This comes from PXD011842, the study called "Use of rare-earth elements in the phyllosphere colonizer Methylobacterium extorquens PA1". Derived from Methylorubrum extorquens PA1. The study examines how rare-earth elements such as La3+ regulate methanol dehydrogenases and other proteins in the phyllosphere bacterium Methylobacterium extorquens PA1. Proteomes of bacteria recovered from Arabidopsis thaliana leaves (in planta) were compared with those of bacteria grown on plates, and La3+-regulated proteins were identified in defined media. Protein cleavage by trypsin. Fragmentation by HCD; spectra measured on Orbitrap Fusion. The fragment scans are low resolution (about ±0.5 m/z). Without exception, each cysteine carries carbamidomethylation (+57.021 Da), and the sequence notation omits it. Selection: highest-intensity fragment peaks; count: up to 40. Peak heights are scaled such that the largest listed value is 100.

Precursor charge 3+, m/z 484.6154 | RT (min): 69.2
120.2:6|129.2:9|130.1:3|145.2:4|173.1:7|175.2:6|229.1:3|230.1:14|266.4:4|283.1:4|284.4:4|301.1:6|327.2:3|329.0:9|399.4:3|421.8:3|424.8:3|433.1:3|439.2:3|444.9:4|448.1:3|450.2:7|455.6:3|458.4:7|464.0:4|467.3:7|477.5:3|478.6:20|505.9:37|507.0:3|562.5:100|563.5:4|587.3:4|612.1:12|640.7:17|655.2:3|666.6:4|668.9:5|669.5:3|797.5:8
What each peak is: 175.2 is y1; 458.4 is y4; 587.3 is y5; 797.5 is y7; 399.4 is y7^2; 477.5 is y8^2; 505.9 is y9^2; 562.5 is y10^2; 612.1 is y11^2; 640.7 is y12^2; 668.9 is y13^2; 230.1 is b3; 329.0 is b4; 655.2 is b7; 229.1 is y2-17; 327.2 is y3-18; 478.6 is parent-18^3
Match: N(deam)GGVLGRPLELVAR
Estimated confidence: very high
Also possible: none close
Theoretical neutral mass: 1450.8256 Da | Error: -0.9 ppm | Share of listed intensity explained: 71% | Cleavages seen: 10 of 13 | Neutral mass: 1450.824 Da | Order not shown by the fragments: P8-L9, L11-A13